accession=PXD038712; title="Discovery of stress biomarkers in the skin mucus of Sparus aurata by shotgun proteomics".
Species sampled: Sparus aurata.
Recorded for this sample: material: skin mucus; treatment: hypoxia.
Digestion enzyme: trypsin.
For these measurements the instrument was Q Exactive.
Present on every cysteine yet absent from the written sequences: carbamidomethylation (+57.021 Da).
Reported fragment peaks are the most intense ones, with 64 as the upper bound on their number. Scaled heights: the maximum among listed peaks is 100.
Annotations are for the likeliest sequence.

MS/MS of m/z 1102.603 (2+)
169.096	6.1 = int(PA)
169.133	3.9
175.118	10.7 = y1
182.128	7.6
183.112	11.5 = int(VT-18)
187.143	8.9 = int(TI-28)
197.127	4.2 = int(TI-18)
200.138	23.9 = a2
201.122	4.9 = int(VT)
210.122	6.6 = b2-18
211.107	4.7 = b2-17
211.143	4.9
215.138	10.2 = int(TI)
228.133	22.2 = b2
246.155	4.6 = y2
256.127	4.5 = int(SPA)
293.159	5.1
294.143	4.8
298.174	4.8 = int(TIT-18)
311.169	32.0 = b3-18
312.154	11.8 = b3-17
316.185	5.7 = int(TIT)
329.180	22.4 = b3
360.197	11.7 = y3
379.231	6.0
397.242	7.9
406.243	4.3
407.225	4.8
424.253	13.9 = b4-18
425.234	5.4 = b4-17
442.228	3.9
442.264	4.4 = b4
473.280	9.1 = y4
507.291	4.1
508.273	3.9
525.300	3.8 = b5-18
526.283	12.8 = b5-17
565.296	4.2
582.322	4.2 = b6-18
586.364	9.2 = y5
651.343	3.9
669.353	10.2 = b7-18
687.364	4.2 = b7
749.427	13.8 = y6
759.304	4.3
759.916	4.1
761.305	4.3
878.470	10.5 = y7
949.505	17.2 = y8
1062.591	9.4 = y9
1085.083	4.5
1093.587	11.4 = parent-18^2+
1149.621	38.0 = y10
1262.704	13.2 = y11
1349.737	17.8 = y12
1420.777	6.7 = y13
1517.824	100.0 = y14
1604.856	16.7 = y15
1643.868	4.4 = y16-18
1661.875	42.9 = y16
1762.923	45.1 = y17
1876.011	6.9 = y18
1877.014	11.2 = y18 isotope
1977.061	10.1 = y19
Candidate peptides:
  QVTITGSPASISLAEYLINAR	99%
Modified residues: none | Formula: C97H162N26O32 | Theoretical neutral mass: 2203.1848 Da | Intensity explained: 88% | Protein match: Poly(rC) binding protein 2 (PCBP2, A0A671YCW4) | Protein positions: 295-315